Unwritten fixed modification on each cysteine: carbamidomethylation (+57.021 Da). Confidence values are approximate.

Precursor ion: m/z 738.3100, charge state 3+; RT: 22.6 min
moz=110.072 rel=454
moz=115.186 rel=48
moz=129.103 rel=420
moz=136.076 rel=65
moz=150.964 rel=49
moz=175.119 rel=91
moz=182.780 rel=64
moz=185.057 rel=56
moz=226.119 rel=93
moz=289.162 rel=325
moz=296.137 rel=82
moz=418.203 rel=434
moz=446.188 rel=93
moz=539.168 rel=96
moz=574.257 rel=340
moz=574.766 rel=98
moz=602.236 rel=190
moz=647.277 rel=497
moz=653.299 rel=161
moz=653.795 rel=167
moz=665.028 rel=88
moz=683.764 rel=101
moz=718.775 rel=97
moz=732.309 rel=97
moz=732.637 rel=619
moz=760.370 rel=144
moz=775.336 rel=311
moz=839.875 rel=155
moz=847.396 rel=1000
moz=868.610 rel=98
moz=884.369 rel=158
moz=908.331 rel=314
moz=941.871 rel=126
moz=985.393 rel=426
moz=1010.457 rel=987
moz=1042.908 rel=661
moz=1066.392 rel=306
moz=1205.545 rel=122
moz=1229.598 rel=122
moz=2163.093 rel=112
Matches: {"KDSDSMEDTGHYSINDENR": 0.99}
PTMs: none
Elemental formula: C87H133N27O39S
Theoretical neutral mass: 2211.8975 Da
Precursor mass error: +4.8 ppm
Share of listed intensity explained: 85%
Backbone bonds with an ion: 14 of 18
Protein match: DDB1- and CUL4-associated factor 8 (DCAF8, Q5TAQ9)
Order not fixed by the main ion series: S5-M6, E7-D8, T9-G10, N15-D16
Ions assigned: immonium H at 110.072 | immonium Y at 136.076 | y1 at 175.119 | b2-H2O at 226.119 | y2 at 289.162 | int. TGH at 296.137 | y3 at 418.203 | b4 at 446.188 | y9++ at 574.257 | b11++ at 602.236 | y5 at 647.277 | y11++ at 653.299 | y11++ M+1 at 653.795 | b12++ at 683.764 | b13-NH3++ at 718.775 | p-H2O+++ at 732.309 | p-NH3+++ at 732.637 | y6 at 760.370 | y13++ at 775.336 | y7 at 847.396 | y15++ at 884.369 | b8 at 908.331 | y16++ at 941.871 | y17++ at 985.393 | y8 at 1010.457 | y18++ at 1042.908 | b10 at 1066.392

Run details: The specimen is from Homo sapiens. Fragmentation type: HCD.